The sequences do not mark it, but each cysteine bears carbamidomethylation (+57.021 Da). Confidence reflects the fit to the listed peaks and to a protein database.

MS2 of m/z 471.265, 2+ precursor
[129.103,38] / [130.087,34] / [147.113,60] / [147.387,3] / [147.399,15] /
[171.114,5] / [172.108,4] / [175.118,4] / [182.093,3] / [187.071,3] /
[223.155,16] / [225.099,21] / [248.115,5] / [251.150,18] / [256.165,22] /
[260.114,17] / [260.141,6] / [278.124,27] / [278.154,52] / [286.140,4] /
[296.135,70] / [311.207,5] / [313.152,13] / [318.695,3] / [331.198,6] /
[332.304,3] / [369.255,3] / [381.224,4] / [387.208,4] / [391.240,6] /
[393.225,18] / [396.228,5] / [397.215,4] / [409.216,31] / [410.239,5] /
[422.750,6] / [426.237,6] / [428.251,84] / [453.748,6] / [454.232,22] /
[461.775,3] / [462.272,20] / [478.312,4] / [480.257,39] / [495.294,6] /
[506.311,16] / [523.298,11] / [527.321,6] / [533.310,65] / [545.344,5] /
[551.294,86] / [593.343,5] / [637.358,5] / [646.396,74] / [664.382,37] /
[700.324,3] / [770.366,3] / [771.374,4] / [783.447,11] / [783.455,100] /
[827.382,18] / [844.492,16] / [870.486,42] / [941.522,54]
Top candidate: ASHIAAIMK 99%
Modifications: none
Ion assignments: 129.10 y1-H2O, 130.09 y1-NH3, 147.11 y1, 223.16 int(HI-CO), 225.10 int(SH), 251.15 int(HI), 256.17 int(IAA), 260.14 y2-H2O, 278.12 b3-H2O, 278.15 y2, 296.14 b3, 381.22 a4, 387.21 int(AAIM), 391.24 y3, 393.23 int(HIAA), 409.22 b4, 462.27 y4, 480.26 b5, 523.30 a6, 533.31 y5, 551.29 b6, 646.40 y6, 664.38 b7, 783.46 y7, 870.49 y8, 941.52 parent

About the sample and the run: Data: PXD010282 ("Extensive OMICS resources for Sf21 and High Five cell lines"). The study covers Spodoptera frugiperda and Trichoplusia ni. Recorded for this sample: strain: High Five; material: cells; extract: tryptic peptides, high pH reversed-phase prefractionated; method: MaxQuant Andromeda peak list, HCD FTMS. Protease used: trypsin. Peaks come from MaxQuant's processed lists, in which most multiply charged fragments are given as 1+.